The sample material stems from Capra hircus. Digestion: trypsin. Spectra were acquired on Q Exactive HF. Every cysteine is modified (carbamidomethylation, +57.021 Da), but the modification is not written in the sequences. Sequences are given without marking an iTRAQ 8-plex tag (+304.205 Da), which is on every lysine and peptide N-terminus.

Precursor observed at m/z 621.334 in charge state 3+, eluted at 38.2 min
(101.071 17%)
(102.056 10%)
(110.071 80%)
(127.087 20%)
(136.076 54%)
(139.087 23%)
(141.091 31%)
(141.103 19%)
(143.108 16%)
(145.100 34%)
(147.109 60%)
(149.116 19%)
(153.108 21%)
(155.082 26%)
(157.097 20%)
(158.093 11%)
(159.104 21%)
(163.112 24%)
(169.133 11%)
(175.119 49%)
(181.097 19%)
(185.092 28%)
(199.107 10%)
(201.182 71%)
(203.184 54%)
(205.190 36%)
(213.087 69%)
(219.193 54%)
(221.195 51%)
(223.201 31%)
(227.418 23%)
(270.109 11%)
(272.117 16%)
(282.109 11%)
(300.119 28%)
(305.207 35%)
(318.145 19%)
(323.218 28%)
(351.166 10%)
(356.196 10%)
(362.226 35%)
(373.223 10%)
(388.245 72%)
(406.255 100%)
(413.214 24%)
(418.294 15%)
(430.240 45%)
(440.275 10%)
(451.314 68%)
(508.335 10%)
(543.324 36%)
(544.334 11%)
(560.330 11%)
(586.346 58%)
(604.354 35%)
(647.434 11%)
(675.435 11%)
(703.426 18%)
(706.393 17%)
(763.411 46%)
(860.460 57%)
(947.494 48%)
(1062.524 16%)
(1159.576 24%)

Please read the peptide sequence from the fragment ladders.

A neutral mass of 1860.980 Da follows from the precursor at m/z 621.334 with charge 3+.

The y-ion series, read from the C-terminus, with a start of 19.018 (water plus a proton):
y1 175.119: +156.101 = R
y3 373.223: +198.104 = perhaps P + T (order unknown)
y4 430.240: +57.017 = G
y5 543.324: +113.084 = L/I
y6 706.393: +163.069 = Y
y7 763.411: +57.018 = G
y8 860.460: +97.049 = P
y9 947.494: +87.034 = S
y10 1062.524: +115.030 = D
y11 1159.576: +97.052 = P
Step from the last y ion to MH+: 702.41 = a gap, left open

The b series goes from the N-terminus, and its starting value is a proton (1.007):
b1 406.255: +405.248 = T with the terminal +304.21
b3 604.354: +198.099 = perhaps P + T (order unknown)
b4 703.426: +99.072 = V

Reading, N- to C-terminus: T<198.099>VPDSPGYLG<198.104>R (unresolved stretches are given as masses). Any L could be I.

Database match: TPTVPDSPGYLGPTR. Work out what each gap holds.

The gap of 198.099 is PT, calculated 198.100.
The gap of 198.104 is PT, calculated 198.100.
Peptide mass: 1860.989 Da (calculated).

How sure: secure
Marked peaks: 136.08 (imm. Y), 158.09 (y1-NH3), 175.12 (y1), 282.11 (internal-PDS-H2O), 300.12 (internal-PDS), 318.15 (internal-PGY), 356.20 (y3-NH3), 373.22 (y3), 406.26 (b1), 413.21 (y4-NH3), 430.24 (y4), 543.32 (y5), 586.35 (b3-H2O), 604.35 (b3), 675.44 (a4), 703.43 (b4), 706.39 (y6), 763.41 (y7), 860.46 (y8), 947.49 (y9), 1062.52 (y10), 1159.58 (y11)